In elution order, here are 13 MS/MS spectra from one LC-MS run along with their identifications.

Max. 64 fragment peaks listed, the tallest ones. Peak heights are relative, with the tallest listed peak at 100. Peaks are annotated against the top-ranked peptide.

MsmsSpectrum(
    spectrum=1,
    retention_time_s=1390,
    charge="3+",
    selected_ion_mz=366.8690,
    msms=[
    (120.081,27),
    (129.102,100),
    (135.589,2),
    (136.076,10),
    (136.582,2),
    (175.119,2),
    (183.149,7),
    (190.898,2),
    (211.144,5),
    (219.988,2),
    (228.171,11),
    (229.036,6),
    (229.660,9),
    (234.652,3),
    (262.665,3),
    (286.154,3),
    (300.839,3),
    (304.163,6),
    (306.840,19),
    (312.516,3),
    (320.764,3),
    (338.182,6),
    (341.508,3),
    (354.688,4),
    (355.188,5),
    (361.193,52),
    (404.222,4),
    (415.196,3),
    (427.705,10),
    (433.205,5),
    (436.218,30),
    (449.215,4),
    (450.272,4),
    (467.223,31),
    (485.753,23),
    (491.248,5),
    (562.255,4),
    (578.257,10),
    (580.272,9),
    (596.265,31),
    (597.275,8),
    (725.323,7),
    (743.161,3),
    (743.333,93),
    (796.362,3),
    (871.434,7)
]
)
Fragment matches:
y2 338.182
y3 467.223
y4 596.265
y5 743.333
y6 871.434
y6²⁺ 436.218
y7²⁺ 485.753
b2 228.171
y3-H2O 449.215
y4-H2O 578.257
y5-H2O 725.323
y6-NH3²⁺ 427.705
b2-NH3 211.144
prec-NH3³⁺ 361.193
int. EER 415.196
imm F 120.081
imm Y 136.076
Call: KVKFEERY
Conf.: high
Monoisotopic mass: 1097.5869 Da
Protein match: Large ribosomal subunit protein eL27 (RPL27, P61353)
Protein's organism: Homo sapiens

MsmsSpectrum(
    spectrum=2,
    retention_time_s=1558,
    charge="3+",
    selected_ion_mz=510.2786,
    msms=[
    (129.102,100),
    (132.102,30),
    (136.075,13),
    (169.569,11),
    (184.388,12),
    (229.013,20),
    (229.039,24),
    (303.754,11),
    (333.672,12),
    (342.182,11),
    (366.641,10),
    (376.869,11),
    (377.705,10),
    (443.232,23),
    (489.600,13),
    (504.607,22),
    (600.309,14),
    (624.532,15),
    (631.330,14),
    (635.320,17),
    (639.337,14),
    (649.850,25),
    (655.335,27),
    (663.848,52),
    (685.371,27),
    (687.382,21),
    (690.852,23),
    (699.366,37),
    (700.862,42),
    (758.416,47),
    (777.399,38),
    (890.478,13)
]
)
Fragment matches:
y1 132.102
y6 687.382
y7 758.416
y13²⁺ 700.862
b12²⁺ 663.848
b13²⁺ 699.366
b12-NH3²⁺ 655.335
b13-NH3²⁺ 690.852
prec-NH3³⁺ 504.607
Call: KNRAETAAQRAEAL
Conf.: fairly high
Monoisotopic mass: 1527.8118 Da
Protein match: Rap1 GTPase-activating protein 1 (RAP1GAP, P47736)
Protein's organism: Homo sapiens

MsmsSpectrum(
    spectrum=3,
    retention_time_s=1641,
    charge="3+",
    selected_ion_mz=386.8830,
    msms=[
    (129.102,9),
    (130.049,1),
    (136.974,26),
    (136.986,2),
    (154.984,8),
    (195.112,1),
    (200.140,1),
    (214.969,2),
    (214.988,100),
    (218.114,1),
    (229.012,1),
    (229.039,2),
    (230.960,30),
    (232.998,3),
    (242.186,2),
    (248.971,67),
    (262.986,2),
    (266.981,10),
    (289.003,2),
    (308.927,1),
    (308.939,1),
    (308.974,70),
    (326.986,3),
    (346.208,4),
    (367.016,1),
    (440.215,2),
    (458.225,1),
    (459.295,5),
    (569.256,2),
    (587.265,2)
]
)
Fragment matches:
y2 218.114
y3 346.208
y4 459.295
b2 200.140
b4 458.225
b5 587.265
y1-NH3 130.049
b4-H2O 440.215
b5-H2O 569.256
Call: KAEEELIKAQ
Conf.: fairly high
Monoisotopic mass: 1157.6292 Da

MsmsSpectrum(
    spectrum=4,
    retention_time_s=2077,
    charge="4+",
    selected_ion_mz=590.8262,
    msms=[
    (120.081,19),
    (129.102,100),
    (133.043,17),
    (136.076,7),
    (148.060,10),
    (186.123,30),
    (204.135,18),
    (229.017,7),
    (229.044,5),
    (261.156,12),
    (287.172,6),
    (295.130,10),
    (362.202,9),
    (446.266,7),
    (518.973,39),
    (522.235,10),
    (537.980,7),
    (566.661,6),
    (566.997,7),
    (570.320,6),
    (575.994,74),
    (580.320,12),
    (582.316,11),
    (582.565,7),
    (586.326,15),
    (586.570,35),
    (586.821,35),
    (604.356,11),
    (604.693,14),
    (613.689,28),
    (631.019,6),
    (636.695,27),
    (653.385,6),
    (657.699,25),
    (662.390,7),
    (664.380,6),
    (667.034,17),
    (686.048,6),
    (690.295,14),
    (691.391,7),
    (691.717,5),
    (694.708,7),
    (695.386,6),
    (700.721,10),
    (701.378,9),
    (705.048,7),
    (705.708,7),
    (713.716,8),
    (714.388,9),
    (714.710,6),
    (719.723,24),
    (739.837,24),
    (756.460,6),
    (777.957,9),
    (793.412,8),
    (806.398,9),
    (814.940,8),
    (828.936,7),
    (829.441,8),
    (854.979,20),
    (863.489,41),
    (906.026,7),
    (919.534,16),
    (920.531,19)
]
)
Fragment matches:
y2 204.135
y3 261.156
y4 362.202
y5 522.235
b13²⁺ 777.957
b13³⁺ 518.973
b14³⁺ 537.980
b15²⁺ 863.489
b15³⁺ 575.994
b16³⁺ 613.689
b17³⁺ 667.034
b18³⁺ 700.721
b19³⁺ 719.723
y2-H2O 186.123
b11-NH3²⁺ 662.390
b15-NH3²⁺ 854.979
prec-H2O⁴⁺ 586.326
prec-NH3⁴⁺ 586.570
int. TGK 287.172
imm C(cam) 133.043
prec-NH3⁴⁺ iso1 586.821
Call: KRLTERSRVITVDGNIC(+57.02)TGKG
Conf.: fairly high
Monoisotopic mass: 2359.2754 Da
Protein match: NADH dehydrogenase [ubiquinone] 1 alpha subcomplex subunit 10, mitochondrial (NDUFA10, O95299)
Protein's organism: Homo sapiens

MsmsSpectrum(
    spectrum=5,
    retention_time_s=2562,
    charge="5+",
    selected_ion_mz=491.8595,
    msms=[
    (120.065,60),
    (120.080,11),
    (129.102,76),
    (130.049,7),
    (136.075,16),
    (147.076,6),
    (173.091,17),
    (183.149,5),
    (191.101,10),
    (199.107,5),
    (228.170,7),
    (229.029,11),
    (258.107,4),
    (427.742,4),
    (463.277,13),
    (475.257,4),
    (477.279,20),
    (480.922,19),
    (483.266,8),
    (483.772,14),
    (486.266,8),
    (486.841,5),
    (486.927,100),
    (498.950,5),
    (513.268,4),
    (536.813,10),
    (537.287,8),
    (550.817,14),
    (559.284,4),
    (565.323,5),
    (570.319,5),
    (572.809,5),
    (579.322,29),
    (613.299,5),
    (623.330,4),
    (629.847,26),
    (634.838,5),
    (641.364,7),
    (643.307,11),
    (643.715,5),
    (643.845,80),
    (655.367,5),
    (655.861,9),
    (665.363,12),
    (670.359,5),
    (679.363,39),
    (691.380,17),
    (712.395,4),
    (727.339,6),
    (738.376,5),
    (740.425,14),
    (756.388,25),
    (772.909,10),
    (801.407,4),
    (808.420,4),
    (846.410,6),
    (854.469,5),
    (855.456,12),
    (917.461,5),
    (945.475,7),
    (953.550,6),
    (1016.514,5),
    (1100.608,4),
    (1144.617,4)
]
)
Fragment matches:
y5 613.299
y6 727.339
b2²⁺ 129.102
b11²⁺ 655.861
b12²⁺ 691.380
b13²⁺ 772.909
b14²⁺ 808.420
imm Y 136.075
Call: KKLNIARNEQDAYAINSYTRS
Conf.: fairly high
Monoisotopic mass: 2454.2615 Da
Protein match: Acetyl-CoA acetyltransferase, mitochondrial (ACAT1, P24752)
Protein's organism: Homo sapiens

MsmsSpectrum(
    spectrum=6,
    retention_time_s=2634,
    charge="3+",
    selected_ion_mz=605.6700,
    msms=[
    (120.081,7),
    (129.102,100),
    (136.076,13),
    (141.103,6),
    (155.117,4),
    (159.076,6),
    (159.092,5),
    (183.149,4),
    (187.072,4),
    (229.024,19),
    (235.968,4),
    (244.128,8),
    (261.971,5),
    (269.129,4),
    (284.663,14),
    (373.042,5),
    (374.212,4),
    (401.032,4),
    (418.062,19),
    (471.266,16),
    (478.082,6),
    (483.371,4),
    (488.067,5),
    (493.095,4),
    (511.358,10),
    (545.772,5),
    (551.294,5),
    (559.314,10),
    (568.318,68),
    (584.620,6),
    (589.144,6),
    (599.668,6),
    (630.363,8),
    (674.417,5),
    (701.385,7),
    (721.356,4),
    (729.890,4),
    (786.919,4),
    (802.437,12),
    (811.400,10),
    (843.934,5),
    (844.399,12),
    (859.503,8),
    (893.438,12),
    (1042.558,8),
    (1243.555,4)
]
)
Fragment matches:
y5 559.314
y6 630.363
y7 701.385
y8 802.437
y14²⁺ 729.890
y16²⁺ 843.934
b2 244.128
prec-H2O³⁺ 599.668
Call: KDIDGKKDITAALAAER
Conf.: fairly high
Monoisotopic mass: 1813.9898 Da
Protein match: Dynamin-1 (DNM1, Q05193)
Protein's organism: Homo sapiens

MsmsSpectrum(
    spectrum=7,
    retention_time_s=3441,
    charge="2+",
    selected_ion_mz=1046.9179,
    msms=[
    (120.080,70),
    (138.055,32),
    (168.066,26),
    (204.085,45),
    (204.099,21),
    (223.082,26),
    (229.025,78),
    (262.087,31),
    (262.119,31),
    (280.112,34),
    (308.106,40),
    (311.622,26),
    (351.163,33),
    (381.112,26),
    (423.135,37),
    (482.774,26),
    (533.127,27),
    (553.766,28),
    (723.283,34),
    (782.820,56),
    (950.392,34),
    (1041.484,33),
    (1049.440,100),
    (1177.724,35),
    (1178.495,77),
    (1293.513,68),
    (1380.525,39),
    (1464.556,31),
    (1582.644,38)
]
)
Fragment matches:
y2 204.099
y3 351.163
b9 1049.440
b10 1178.495
b11 1293.513
b12 1380.525
b14 1582.644
b13-NH3 1464.556
b14-H2O²⁺ 782.820
int. TC(+57.02) 262.087
int. FN 262.119
int. C(+57.02)F-CO 280.112
int. C(+57.02)F 308.106
imm F 120.080
Call: KSLGEC(+57.02)C(+57.02)DVEDSTTC(+57.02)FNA
Conf.: fairly high
Monoisotopic mass: 2091.8184 Da
Protein match: Vitamin D-binding protein (GC, P02774)
Protein's organism: Homo sapiens

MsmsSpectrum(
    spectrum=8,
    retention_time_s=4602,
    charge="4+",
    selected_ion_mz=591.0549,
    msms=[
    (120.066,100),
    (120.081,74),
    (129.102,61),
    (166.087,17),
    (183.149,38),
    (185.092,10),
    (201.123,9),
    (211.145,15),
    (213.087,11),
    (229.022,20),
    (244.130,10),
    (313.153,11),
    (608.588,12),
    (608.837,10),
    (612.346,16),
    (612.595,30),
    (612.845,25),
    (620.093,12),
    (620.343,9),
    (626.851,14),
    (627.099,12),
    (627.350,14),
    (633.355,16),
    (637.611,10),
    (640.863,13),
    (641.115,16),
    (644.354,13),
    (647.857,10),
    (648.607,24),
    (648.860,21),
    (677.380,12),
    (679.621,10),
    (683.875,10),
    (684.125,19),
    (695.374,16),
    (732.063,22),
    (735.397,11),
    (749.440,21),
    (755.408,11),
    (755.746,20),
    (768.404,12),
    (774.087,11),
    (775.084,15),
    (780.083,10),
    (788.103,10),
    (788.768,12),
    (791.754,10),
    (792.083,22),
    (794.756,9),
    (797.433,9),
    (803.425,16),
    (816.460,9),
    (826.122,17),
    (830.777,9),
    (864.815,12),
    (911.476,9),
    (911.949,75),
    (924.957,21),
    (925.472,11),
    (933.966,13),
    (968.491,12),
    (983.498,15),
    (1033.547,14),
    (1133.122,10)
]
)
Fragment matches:
y1 166.087
y2 313.153
b12²⁺ 768.404
b15²⁺ 911.949
b16²⁺ 968.491
b11-NH3²⁺ 695.374
imm F 120.081
Call: KYRQQGRNYIVEDGDIIFF
Conf.: fairly high
Monoisotopic mass: 2360.1913 Da
Protein match: Obg-like ATPase 1 (OLA1, Q9NTK5)
Protein's organism: Homo sapiens

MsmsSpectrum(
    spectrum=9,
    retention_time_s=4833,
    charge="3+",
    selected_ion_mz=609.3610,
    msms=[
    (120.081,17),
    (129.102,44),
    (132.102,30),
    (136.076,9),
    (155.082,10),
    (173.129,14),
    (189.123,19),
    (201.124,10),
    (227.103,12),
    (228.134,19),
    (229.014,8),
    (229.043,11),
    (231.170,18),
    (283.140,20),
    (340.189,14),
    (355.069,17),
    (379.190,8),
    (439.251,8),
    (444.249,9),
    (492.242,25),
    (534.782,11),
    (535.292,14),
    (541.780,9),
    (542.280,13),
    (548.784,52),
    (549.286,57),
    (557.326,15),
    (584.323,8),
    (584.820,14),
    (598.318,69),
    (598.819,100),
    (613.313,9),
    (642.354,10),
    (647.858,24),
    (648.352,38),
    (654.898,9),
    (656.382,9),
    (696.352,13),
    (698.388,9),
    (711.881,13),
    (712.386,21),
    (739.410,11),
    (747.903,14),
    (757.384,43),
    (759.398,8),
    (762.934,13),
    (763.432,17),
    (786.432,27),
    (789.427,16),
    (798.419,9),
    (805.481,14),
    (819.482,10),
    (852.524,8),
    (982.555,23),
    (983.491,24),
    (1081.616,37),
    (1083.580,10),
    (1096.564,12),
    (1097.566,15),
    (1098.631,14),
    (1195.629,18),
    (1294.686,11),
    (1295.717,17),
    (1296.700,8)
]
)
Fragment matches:
y2 189.123
y12²⁺ 642.354
b7 786.432
b9 982.555
b10 1081.616
b12²⁺ 654.898
b14²⁺ 762.934
b15²⁺ 819.482
b14²⁺ iso1 763.432
Call: KLSLTQDPVVKVSEIVA
Conf.: fairly high
Monoisotopic mass: 1825.0561 Da
Protein match: Heat shock 70 kDa protein 4L (HSPA4L, O95757)
Protein's organism: Homo sapiens

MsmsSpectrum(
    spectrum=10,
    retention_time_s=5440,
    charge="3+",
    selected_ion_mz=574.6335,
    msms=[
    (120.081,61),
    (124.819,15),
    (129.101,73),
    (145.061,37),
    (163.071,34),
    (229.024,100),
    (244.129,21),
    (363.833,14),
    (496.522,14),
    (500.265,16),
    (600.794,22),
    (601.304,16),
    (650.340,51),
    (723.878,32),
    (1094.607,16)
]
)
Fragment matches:
y2 163.071
b2 244.129
b11²⁺ 600.794
b12²⁺ 650.340
b13²⁺ 723.878
y2-H2O 145.061
imm F 120.081
Call: KDPLDAFARGEVFIGS
Conf.: fairly high
Monoisotopic mass: 1720.8784 Da
Protein match: Arf-GAP with dual PH domain-containing protein 1 (ADAP1, O75689)
Protein's organism: Homo sapiens

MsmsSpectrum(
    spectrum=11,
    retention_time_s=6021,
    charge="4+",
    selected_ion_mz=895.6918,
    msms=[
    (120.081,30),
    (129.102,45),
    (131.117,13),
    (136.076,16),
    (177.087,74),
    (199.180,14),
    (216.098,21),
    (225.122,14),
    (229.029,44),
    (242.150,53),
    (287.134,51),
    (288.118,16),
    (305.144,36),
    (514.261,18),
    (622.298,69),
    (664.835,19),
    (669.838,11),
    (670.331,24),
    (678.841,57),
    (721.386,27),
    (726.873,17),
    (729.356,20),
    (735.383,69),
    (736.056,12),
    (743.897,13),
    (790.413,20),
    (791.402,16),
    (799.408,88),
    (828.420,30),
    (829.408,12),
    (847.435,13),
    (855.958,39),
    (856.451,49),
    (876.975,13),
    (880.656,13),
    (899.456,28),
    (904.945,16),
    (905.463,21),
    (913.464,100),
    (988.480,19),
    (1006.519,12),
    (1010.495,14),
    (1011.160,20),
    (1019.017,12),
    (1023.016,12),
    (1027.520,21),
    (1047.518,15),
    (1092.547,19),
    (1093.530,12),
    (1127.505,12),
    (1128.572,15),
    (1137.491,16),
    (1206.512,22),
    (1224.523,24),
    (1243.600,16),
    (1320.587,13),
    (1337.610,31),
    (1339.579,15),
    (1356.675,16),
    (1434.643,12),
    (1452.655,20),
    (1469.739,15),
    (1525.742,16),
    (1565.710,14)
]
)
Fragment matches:
y2 177.087
y3 305.144
y12²⁺ 670.331
b6 729.356
b7 828.420
b8 899.456
b9 1027.520
b9²⁺ 514.261
b10 1128.572
b11 1243.600
b11²⁺ 622.298
b12 1356.675
b12²⁺ 678.841
b13 1469.739
b13²⁺ 735.383
b14²⁺ 799.408
b15²⁺ 855.958
b16²⁺ 913.464
b18²⁺ 1019.017
b19²⁺ 1092.547
y3-H2O 287.134
y3-NH3 288.118
y14-H2O 1525.742
b9-NH3 1010.495
b12-H2O²⁺ 669.838
b13-NH3²⁺ 726.873
b14-H2O²⁺ 790.413
b15-NH3²⁺ 847.435
b16-NH3²⁺ 904.945
int. QS 216.098
int. LQ 242.150
imm F 120.081
Call: KNQKDDVAQTDLLQIDPNFGSKEDFDSLLQSA
Conf.: high
Monoisotopic mass: 3578.7377 Da
Protein match: Amino acid transporter heavy chain SLC3A2 (SLC3A2, P08195)
Protein's organism: Homo sapiens

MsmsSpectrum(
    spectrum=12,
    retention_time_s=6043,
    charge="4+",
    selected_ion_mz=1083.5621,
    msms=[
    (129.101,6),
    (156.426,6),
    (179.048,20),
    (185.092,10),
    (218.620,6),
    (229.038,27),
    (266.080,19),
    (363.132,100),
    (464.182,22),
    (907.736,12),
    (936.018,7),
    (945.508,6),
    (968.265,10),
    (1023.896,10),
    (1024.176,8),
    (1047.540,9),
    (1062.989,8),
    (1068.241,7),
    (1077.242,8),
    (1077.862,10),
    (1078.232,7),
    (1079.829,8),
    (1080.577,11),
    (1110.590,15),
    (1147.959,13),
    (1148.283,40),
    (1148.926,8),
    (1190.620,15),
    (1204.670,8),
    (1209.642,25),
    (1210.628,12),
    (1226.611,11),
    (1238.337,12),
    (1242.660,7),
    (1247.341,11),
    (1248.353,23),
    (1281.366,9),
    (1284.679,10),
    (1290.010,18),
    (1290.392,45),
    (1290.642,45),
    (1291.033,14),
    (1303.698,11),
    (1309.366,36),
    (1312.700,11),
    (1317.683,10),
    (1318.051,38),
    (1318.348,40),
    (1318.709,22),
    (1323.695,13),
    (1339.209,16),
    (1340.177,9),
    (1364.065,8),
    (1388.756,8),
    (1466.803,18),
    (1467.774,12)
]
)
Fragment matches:
y1 179.048
y2 266.080
y3 363.132
y4 464.182
b25²⁺ 1339.209
b26²⁺ 1388.756
b28²⁺ 1466.803
b29³⁺ 1023.896
b30³⁺ 1077.242
b32³⁺ 1147.959
b33³⁺ 1190.620
b34³⁺ 1209.642
b35³⁺ 1247.341
b36³⁺ 1290.010
b37³⁺ 1323.695
Call: KDISSALRVNPALAELNLRSNELGDVGVHC(+57.02)VLQGLQTPSC(+57.02)
Conf.: fairly high
Monoisotopic mass: 4330.2162 Da
Protein match: Ribonuclease inhibitor (RNH1, P13489)
Protein's organism: Homo sapiens

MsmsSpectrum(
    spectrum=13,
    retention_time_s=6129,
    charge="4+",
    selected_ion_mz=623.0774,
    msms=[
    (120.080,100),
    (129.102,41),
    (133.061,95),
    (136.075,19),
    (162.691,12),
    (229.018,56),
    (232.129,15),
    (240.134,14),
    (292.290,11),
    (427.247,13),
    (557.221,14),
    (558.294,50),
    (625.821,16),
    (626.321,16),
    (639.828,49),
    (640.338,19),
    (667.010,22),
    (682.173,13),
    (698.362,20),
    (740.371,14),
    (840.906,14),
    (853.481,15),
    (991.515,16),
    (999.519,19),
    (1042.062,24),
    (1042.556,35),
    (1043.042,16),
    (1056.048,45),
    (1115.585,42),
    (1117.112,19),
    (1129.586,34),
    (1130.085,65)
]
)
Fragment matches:
y1 133.061
y2 232.129
b8 853.481
b8²⁺ 427.247
b10 1115.585
b10²⁺ 558.294
b11²⁺ 639.828
b17²⁺ 999.519
b18²⁺ 1056.048
b19²⁺ 1129.586
imm F 120.080
imm Y 136.075
b19²⁺ iso1 1130.085
Call: KGRELPTAFDYVEFTRSLFVN
Conf.: fairly high
Monoisotopic mass: 2488.2751 Da
Protein match: Spectrin alpha chain, non-erythrocytic 1 (SPTAN1, Q13813)
Protein's organism: Homo sapiens

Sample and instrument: Origin (species): Homo sapiens. Proteolysis: Lys-N. Instrument: Orbitrap Eclipse, HCD.